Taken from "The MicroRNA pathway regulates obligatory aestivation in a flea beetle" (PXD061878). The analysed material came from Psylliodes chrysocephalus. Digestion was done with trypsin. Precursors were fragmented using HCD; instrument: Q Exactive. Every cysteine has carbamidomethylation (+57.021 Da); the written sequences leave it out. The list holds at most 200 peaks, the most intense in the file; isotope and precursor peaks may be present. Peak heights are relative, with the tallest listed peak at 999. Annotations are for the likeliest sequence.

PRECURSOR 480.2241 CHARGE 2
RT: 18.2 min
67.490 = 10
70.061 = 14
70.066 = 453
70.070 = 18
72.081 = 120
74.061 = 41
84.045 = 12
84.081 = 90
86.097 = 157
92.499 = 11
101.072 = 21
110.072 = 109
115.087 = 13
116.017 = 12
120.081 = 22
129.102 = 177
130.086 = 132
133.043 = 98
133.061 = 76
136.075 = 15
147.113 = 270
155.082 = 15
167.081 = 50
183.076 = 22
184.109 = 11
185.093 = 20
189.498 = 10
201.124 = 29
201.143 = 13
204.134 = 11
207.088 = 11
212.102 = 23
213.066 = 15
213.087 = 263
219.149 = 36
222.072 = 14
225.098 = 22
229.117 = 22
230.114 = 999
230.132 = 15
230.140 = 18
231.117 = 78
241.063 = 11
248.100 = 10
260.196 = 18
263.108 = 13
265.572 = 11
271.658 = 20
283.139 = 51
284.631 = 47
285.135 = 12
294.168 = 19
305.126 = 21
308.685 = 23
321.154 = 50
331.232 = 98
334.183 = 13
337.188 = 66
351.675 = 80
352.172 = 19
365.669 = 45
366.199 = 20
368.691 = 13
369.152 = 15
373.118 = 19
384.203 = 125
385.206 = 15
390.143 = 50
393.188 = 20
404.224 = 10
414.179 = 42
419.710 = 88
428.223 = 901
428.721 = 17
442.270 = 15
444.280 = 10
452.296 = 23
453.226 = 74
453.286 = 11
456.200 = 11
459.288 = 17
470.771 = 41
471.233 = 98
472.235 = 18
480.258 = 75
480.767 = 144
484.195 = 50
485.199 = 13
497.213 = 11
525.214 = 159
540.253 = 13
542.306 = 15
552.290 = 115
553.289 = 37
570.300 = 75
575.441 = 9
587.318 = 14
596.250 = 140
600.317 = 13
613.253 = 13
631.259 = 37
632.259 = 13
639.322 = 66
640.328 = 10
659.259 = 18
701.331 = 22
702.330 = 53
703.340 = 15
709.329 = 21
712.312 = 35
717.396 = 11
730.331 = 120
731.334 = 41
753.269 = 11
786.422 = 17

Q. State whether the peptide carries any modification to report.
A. No reportable modification.

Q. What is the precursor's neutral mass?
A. From (m/z − 1.00728) × 2 we get 958.434 Da.

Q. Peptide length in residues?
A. 8 residues in total.

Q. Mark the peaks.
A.
230.114	y2
70.066	immonium P
213.087	y2-NH3
384.203	b3
72.081	immonium V
730.331	b6
552.290	b5-H2O
110.072	immonium H
471.233	b4
133.043	immonium C(cam)
231.117	y2 M+1
133.061	y1
570.300	b5
453.226	b4-H2O
484.195	int HSVC
390.143	y3
365.669	b6^2
731.334	b6 M+1
553.289	b5-H2O M+1
219.149	a2
712.312	b6-H2O
212.102	y2-H2O
120.081	immonium F
225.098	int HS
373.118	y3-NH3
472.235	b4 M+1
385.206	b3 M+1
542.306	a5
485.199	int HSVC M+1
285.135	int FH
207.088	int HS-H2O

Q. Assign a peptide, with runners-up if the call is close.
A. VFHSVCPN
Estimated confidence: very likely

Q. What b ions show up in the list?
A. b3, b4, b5 and b6.